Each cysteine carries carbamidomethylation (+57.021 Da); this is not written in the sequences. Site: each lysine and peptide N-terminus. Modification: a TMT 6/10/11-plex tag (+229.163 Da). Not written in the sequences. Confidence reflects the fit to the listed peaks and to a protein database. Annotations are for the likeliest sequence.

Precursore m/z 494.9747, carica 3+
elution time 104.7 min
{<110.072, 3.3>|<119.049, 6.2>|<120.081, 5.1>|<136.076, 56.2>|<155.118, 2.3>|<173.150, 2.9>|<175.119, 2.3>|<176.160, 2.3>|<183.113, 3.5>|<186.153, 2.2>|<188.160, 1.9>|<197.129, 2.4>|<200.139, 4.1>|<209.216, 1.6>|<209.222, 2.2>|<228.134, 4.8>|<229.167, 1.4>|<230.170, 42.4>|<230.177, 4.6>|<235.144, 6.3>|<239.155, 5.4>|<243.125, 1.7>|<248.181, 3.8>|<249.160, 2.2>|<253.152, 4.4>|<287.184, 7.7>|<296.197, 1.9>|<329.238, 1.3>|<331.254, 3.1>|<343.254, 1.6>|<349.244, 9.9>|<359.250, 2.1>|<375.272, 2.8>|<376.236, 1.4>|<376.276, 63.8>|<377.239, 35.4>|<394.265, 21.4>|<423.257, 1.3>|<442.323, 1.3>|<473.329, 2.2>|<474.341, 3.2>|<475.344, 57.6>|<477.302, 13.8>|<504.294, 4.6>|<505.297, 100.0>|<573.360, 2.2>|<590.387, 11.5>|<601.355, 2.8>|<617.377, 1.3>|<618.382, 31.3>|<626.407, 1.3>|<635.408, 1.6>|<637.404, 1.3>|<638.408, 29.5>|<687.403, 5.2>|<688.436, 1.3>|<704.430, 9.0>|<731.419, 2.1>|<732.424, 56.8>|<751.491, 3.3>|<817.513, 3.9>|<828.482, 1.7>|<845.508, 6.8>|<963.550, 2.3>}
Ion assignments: F immonium (120.081); Y immonium (136.076); IN-CO internal (200.139); IN internal (228.134); whole tag (230.170); a(1) (349.244); y(1)-NH3 (359.250); y(1) (376.276); b(1) (377.239); y(2) (475.344); a(2) (477.302); b(2) (505.297); a(3) (590.387); b(3)-NH3 (601.355); b(3) (618.382); y(3) (638.408); a(4) (704.430); b(4) (732.424); y(4) (751.491); a(5) (817.513); b(5)-NH3 (828.482); b(5) (845.508)
Best match: FQINIYVK
Reliability: very high, 99%
Modified residues: only the fixed ones | Molecular formula: C66[13C]8H117N13[15N]2O16 | Theoretical neutral mass: 1481.9012 Da | Precursor error: +0.7 ppm | Share of listed intensity explained: 80% | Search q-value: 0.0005 | Taxon: Homo sapiens | Precursor neutral mass: 1481.902 Da | Residues the ladder does not order: none

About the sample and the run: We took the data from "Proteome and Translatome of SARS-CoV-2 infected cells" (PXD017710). Organism(s): Homo sapiens. The sample: run type: fraction series; material: cells; fraction: 8. Digestion of the proteins employed trypsin. The spectra come from Q Exactive HF, and fragmentation was by HCD.